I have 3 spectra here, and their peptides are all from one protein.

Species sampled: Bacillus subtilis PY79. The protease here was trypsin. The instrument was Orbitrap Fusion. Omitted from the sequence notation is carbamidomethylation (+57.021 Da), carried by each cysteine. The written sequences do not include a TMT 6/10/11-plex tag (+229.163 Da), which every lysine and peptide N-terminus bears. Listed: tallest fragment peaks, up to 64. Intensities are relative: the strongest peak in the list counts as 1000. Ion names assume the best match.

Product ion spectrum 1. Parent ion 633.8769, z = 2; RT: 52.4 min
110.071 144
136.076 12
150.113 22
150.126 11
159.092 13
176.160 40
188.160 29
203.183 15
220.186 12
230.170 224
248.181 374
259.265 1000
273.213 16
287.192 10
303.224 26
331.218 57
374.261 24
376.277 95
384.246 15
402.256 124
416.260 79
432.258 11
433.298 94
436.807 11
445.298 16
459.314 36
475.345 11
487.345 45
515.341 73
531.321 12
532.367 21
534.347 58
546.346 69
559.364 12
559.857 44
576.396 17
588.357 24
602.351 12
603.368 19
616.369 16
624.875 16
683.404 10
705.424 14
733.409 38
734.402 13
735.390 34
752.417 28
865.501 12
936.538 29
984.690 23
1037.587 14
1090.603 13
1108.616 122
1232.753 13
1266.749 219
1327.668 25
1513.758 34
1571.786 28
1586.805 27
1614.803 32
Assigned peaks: y1 = 376.277, y4 = 752.417, y5 = 865.501, y6 = 936.538, b1 = 331.218, b2 = 402.256, b3 = 515.341, y2-CH4SO = 459.314, y4-H2O = 734.402, y4-NH3 = 735.390, b2-H2O = 384.246, a1 = 303.224, a2 = 374.261, a3 = 487.345, precursor-H2O(2+) = 624.875, precursor = 1266.749, cleaved tag = 230.170
ID: TALQTM(ox)K (confident, 98%)

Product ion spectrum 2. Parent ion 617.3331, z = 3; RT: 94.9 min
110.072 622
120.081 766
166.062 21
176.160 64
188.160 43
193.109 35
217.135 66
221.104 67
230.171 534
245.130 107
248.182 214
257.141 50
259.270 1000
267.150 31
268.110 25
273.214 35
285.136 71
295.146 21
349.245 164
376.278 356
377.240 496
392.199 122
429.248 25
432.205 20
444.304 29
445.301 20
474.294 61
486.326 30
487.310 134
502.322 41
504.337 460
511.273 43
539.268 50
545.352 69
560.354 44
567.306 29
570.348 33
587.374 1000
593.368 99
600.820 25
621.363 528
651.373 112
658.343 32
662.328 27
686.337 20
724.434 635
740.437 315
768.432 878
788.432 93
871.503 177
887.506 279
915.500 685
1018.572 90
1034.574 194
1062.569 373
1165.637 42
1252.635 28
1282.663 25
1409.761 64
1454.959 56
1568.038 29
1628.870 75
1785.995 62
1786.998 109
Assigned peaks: y1 = 376.278, y2 = 504.337, y3 = 651.373, y4 = 788.432, b1 = 377.240, b2 = 474.294, b3 = 621.363, b4 = 768.432, b5 = 915.500, b6 = 1062.569, y2-H2O = 486.326, y2-NH3 = 487.310, y3-CH4SO = 587.374, y4-CH4SO = 724.434, y5-CH4SO = 871.503, y6-CH4SO = 1018.572, y7-CH4SO = 1165.637, y9-CH4SO = 1409.761, b8-CH4SO = 1282.663, a1 = 349.245, a3 = 593.368, a4 = 740.437, a5 = 887.506, a6 = 1034.574, int(PF-CO) = 217.135, int(PF) = 245.130, int(FH-CO) = 257.141, int(FF-CO) = 267.150, int(FH) = 285.136, int(FF) = 295.146, int(PFF) = 392.199, int(FFH) = 432.205, int(PFFF) = 539.268, int(PFFFF) = 686.337, Imm-H = 110.072, Imm-F = 120.081, cleaved tag = 230.171
ID: FPFFFFHM(ox)QK (confident, 99%)

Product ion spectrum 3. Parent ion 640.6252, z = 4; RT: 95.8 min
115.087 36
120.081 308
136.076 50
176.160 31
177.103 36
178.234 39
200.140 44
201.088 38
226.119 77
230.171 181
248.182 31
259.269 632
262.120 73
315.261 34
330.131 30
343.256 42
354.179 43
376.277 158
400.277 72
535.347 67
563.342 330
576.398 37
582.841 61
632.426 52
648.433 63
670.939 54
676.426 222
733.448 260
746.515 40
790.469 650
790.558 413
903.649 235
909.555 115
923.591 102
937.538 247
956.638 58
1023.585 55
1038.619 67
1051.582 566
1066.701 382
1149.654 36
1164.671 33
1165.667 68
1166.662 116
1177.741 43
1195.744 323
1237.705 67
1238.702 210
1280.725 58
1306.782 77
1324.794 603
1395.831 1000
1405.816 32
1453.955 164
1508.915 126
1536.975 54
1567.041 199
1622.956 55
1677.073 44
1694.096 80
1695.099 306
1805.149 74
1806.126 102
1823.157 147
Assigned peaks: y1 = 376.277, y3 = 790.558, y4 = 903.649, y5 = 1066.701, y6 = 1195.744, y7 = 1324.794, y8 = 1395.831, y9 = 1508.915, y10 = 1622.956, b1 = 343.256, b2 = 400.277, b3 = 563.342, b4 = 676.426, b5 = 733.448, b6 = 790.469, b7 = 937.538, b8 = 1051.582, b9 = 1164.671, y6-H2O = 1177.741, y7-H2O = 1306.782, a1 = 315.261, a3 = 535.347, a4 = 648.433, a8 = 1023.585, int(AE) = 201.088, int(FN) = 262.120, int(AEE) = 330.131, Imm-F = 120.081, Imm-Y = 136.076, cleaved tag = 230.171
ID: IGYIGGFNIAEEYLGKK (confident, 99%)

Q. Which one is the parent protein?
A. Minor cardiolipin synthase ClsB (clsB, P45865).

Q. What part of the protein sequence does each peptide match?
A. TALQTMK (114-120), FPFFFFHMQK (134-143), IGYIGGFNIAEEYLGKK (156-172).

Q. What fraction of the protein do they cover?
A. They cover 9% of the protein, 34 of its 398 residues.